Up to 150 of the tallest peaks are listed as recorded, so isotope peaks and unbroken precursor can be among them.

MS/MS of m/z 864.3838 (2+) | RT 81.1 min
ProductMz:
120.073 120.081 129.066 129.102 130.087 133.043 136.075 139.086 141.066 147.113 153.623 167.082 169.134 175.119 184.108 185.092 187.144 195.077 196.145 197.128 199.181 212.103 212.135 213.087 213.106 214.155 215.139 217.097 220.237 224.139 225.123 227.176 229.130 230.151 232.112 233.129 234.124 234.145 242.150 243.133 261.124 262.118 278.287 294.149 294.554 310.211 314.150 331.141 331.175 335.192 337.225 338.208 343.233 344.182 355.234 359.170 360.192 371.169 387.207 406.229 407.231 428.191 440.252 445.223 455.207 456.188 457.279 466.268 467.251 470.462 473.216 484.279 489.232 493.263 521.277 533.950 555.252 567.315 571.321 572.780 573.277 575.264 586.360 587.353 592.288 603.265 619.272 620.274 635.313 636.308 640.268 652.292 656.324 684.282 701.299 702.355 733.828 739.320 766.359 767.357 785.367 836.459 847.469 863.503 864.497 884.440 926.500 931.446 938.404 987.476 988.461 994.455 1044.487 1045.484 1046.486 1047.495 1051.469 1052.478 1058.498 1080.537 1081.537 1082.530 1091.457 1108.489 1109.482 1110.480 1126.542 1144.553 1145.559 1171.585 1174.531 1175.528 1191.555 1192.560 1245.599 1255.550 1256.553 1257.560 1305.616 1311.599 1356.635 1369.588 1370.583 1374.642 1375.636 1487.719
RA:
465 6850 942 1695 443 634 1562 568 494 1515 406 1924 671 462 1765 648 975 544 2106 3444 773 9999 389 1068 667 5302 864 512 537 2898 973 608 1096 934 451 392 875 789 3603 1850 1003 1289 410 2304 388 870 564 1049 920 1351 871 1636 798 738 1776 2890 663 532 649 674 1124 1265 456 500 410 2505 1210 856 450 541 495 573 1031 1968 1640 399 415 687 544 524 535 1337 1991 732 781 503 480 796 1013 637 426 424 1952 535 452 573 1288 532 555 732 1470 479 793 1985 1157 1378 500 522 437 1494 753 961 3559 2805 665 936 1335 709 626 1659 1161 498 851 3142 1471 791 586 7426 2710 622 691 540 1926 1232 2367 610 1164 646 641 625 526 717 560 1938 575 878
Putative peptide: GGFPNFGGGGNMNNLM[Oxidation]K (confidence 0.99)
Elemental formula: C73H110N22O23S2 | Monoisotopic mass: 1726.7556 Da | Cleavages seen: 12 of 16 | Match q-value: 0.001 | Measured neutral mass: 1726.753 Da | Residues the ladder does not order: G1-F3, G9-N11
Explained peaks: y1 (147.11), y2 (294.15), y3 (407.23), y4 (521.28), y5 (635.31), y6 (766.36), y9 (994.46), y10 (1051.47), y11 (1108.49), y12 (1255.55), y13 (1369.59), y14++ (733.83), b3 (262.12), b4 (359.17), b5 (473.22), b6 (620.27), y1-H2O (129.10), y1-NH3 (130.09), y2-CH4SO (230.15), y3-CH4SO (343.23), y4-CH4SO (457.28), y5-CH4SO (571.32), y6-CH4SO (702.36), y11-CH4SO (1044.49), y11-NH3 (1091.46), y12-CH4SO (1191.56), b5-H2O (455.21), b5-NH3 (456.19), b6-NH3 (603.27), a3 (234.12), a4 (331.18), a6 (592.29), Imm-F (120.08), y11-CH4SO 13C (1045.48), y11-CH4SO 13C2 (1046.49), y10 13C (1052.48), y11 13C (1109.48), y11 13C2 (1110.48), y12-CH4SO 13C (1192.56), y13 13C (1370.58)

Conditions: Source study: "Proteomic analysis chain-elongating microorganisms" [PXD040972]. Recorded for this sample: organism: Clostridium kluyveri-dominated enrichment culture; material: cell pellet; medium: mineral medium. Digestion protease: trypsin. Measured on Q Exactive (HCD).